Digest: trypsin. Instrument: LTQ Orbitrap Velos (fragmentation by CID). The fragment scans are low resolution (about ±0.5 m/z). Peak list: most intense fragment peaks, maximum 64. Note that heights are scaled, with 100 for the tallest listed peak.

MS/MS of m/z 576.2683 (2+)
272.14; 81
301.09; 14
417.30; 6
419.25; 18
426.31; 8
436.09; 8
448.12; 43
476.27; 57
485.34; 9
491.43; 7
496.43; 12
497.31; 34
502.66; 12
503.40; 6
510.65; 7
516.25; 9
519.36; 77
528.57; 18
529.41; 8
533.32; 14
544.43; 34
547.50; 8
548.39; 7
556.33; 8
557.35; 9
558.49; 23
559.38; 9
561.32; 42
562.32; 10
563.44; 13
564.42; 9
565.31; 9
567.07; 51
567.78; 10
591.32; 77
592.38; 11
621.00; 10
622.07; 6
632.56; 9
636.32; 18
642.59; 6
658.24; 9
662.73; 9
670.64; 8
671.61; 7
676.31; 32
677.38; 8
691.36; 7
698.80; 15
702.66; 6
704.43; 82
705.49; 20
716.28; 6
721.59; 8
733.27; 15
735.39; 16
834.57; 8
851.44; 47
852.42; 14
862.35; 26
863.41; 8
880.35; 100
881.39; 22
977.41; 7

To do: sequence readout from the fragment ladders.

The precursor at m/z 576.2683, charge 2+, has a neutral mass of 1150.522 Da.

y series, reading in from the C-terminus, initial value water plus a proton (19.018):
y2 272.14: +253.12 = a gap consistent with P + R
y3 419.25: +147.11 = F
y4 476.27: +57.02 = G
y5 591.32: +115.05 = D
y6 704.43: +113.11 = L/I
y7 851.44: +147.01 = tentatively F, or M(+15.99)
Intact peptide (MH+) less the final y ion: 300.09 = a gap consistent with H + Y, or N + W

The b-ion series, read from the N-terminus, with a start of 1.007 (one proton):
b(n) 301.09: +300.08 = a gap consistent with H + Y, or N + W
b(n) 448.12: +147.03 = tentatively F, or M(+15.99)
b(n) 561.32: +113.20 = L/I
b(n) 676.31: +114.99 = D
b(n) 733.27: +56.96 = G
b(n) 880.35: +147.08 = F
b(n) 977.41: +97.06 = P
Gap from the last b ion to MH+ - H2O: 156.11 = R

Partial sequence: [300.08][147.03]LDGFPR. Leu and Ile weigh the same, so both are written L.

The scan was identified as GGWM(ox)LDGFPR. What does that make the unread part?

GGW accounts for the 300.08 gap (calc. 300.122).
M(ox) accounts for the 147.03 gap (calc. 147.035).
Peptide mass: 1150.523 Da (calculated).

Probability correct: 0.99
Ions assigned: 272.14 is y2, 301.09 is b3, 417.30 is y7-H2O^2+, 419.25 is y3, 426.31 is y7^2+, 448.12 is b4, 476.27 is y4, 519.36 is y8^2+, 561.32 is b5, 562.32 is b5 isotope, 567.07 is p-H2O^2+, 591.32 is y5, 592.38 is y5 isotope, 658.24 is b6-H2O, 676.31 is b6, 677.38 is b6 isotope, 704.43 is y6, 705.49 is y6 isotope, 716.28 is b7-NH3, 733.27 is b7, 851.44 is y7, 852.42 is y7 isotope, 862.35 is b8-H2O, 863.41 is b8-H2O isotope, 880.35 is b8, 881.39 is b8 isotope, 977.41 is b9